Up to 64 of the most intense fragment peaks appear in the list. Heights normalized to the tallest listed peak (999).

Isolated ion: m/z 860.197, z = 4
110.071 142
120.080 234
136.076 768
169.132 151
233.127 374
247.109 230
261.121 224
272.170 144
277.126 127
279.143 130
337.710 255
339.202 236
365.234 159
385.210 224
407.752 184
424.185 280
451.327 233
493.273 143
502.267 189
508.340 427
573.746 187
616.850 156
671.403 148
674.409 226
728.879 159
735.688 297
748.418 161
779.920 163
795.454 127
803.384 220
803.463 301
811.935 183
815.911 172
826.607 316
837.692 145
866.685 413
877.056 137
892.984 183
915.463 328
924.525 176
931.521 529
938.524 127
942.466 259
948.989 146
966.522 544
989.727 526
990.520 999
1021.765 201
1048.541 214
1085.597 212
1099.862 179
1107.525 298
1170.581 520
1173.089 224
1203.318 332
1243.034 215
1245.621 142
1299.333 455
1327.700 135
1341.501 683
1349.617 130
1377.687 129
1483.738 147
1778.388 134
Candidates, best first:
1) [+304.2071]-VGNVEYFGLGNSPGFPLQYYPYYGK[+304.2071] | 90%
Modified residues: a TMTpro tag on the N-terminus and a TMTpro tag on K25
Elemental formula: C153[13C]14H235N31[15N]4O43
Theoretical neutral mass: 3436.7629 Da
Intensity explained: 27%
Bonds covered: 8 of 24
Protein: Sodium/potassium-transporting ATPase subunit beta-1 (ATP1B1, P05026)
Position in protein: 224-248
Precursor neutral mass: 3436.759 Da
Residues the ladder does not order: V1-V4, F7-S12, P13-Y20, P21-Y22
Peak assignments:
110.071 142 n/a
120.080 234 immonium F
136.076 768 immonium Y
169.132 151 n/a
233.127 374 n/a
247.109 230 n/a
261.121 224 n/a
272.170 144 n/a
277.126 127 n/a
279.143 130 n/a
337.710 255 n/a
339.202 236 int PLQ
365.234 159 n/a
385.210 224 n/a
407.752 184 n/a
424.185 280 int YYP
451.327 233 y1
493.273 143 n/a
502.267 189 int PLQY
508.340 427 y2
573.746 187 n/a
616.850 156 n/a
671.403 148 y3
674.409 226 b4
728.879 159 n/a
735.688 297 n/a
748.418 161 n/a
779.920 163 n/a
795.454 127 n/a
803.384 220 n/a
803.463 301 b5
811.935 183 n/a
815.911 172 n/a
826.607 316 n/a
837.692 145 n/a
866.685 413 n/a
877.056 137 n/a
892.984 183 n/a
915.463 328 n/a
924.525 176 n/a
931.521 529 y5
938.524 127 a6
942.466 259 n/a
948.989 146 y13^2
966.522 544 b6
989.727 526 n/a
990.520 999 n/a
1021.765 201 n/a
1048.541 214 n/a
1085.597 212 n/a
1099.862 179 n/a
1107.525 298 n/a
1170.581 520 n/a
1173.089 224 n/a
1203.318 332 n/a
1243.034 215 n/a
1245.621 142 n/a
1299.333 455 n/a
1327.700 135 n/a
1341.501 683 n/a
1349.617 130 n/a
1377.687 129 n/a
1483.738 147 n/a
1778.388 134 n/a

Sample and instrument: Biological source: Homo sapiens. Sample conditions: run type: fraction series; material: spinal cord tissue; extract: high-pH reversed-phase peptide fraction; fraction: 49. Digestion was done with trypsin. Fragmentation: HCD; instrument: Orbitrap Astral.